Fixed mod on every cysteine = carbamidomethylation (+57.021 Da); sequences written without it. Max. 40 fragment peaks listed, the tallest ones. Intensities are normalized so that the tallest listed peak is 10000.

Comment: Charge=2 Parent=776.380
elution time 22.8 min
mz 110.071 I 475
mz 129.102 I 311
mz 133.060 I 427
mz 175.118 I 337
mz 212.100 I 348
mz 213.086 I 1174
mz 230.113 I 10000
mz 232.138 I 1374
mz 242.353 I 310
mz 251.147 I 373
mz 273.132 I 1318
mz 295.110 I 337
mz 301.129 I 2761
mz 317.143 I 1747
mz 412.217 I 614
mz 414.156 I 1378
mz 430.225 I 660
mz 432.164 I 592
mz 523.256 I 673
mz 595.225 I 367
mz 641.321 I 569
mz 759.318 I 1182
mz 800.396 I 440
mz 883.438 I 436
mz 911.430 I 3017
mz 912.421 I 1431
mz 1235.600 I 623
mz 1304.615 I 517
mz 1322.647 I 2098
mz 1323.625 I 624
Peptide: IHGQSPYQPNLSPN
Match probability: 99%
Mods: none
Share of listed intensity explained: 65%
Bonds covered: 7 of 13
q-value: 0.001
Peptide ends: one end was not made by the enzyme
Annotation: 110.071 is imm. H; 133.060 is y_1; 212.100 is y_2-18; 213.086 is y_2-17; 230.113 is y_2; 251.147 is b_2; 317.143 is y_3; 412.217 is y_4-18; 430.225 is y_4; 523.256 is b_5; 641.321 is y_6; 883.438 is a_8; 911.430 is b_8; 1235.600 is b_11; 1304.615 is b_12-18; 1322.647 is b_12

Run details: This sample is of Nezara viridula origin. Sample conditions: material: salivary glands; sex and stage: mature female; extract: soluble protein extract, trypsin digest. Peptides were generated by digestion with trypsin. Spectra were acquired on Q Exactive Plus.